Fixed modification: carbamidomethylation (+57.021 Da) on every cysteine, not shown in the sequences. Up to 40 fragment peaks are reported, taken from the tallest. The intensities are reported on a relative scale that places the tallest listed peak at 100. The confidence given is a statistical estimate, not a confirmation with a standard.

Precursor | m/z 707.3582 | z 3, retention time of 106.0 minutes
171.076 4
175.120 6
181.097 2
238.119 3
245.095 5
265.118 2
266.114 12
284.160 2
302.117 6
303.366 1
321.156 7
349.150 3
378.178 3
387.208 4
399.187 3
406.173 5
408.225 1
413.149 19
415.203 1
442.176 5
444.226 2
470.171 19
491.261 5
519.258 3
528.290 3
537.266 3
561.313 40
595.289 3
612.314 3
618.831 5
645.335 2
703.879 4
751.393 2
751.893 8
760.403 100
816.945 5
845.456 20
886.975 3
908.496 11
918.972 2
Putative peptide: EGPM(ox)GLP(ox)GIDGRP(ox)GPIGPAGAR
Chance of being right: 0.35
Could also be: another sequence or form - 0.65
Peak labels: 760.403 -> y16++; 561.313 -> y12++; 845.456 -> y18++; 470.171 -> b5-H2O; 413.149 -> b4-H2O; 266.114 -> b3-H2O; 908.496 -> y10; 751.893 -> y16-NH3++; 175.120 -> y1; 302.117 -> internal GPM(ox); 245.095 -> internal PM(ox); 618.831 -> y13++; 816.945 -> y17++; 171.076 -> internal P(ox)G; 703.879 -> y15++; 886.975 -> y19-CH4SO++; 537.266 -> b6-CH4SO; 399.187 -> internal P(ox)GID; 528.290 -> y6; 612.314 -> internal P(ox)GIDGR; 918.972 -> y19++; 751.393 -> y16-H2O++; 284.160 -> internal GLP(ox); 645.335 -> y20+++; 415.203 -> internal PM(ox)GL

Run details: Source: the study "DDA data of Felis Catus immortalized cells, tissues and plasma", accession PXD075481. Organism of origin: Felis catus. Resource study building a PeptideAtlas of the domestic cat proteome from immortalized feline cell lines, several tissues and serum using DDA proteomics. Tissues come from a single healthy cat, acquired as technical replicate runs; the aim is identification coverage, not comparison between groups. Sample details: material: brain tissue; health: healthy. Proteins were cut into peptides with trypsin. Note that the data were acquired on Q Exactive HF with HCD fragmentation.